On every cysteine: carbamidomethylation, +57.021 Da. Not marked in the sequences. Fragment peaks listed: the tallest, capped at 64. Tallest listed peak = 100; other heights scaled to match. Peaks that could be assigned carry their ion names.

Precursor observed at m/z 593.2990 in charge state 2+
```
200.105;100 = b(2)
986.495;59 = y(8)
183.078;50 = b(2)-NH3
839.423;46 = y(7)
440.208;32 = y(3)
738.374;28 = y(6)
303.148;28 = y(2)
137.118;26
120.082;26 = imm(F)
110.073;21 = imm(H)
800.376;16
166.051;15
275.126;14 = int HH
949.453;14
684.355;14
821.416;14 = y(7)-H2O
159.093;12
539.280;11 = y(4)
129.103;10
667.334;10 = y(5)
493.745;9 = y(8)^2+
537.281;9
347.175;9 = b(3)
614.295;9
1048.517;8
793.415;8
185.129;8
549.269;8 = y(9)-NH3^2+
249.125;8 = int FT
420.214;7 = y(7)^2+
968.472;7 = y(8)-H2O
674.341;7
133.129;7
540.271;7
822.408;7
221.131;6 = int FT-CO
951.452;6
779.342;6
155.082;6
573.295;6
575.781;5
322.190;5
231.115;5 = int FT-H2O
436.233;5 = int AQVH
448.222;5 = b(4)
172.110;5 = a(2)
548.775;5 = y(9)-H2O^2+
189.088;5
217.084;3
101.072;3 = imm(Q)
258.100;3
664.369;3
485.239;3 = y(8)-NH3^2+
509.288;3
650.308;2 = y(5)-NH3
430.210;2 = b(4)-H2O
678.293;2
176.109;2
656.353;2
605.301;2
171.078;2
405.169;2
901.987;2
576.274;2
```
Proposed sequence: AQFTAQVHHF
Estimated probability: 99%
Runners-up: none found
Mods: none | Calculated monoisotopic mass: 1184.5727 Da | Precursor mass error: +9.1 ppm | Backbone bonds with an ion: 7 of 9 | Source protein: Mitochondrial import inner membrane translocase subunit Tim8 B (TIMM8B, Q9Y5J9) | Taxon: Homo sapiens | Neutral mass: 1184.583 Da | Order not shown by the fragments: A1-Q2, H9-F10

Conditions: This one is from Homo sapiens. Which fragmentation method? HCD.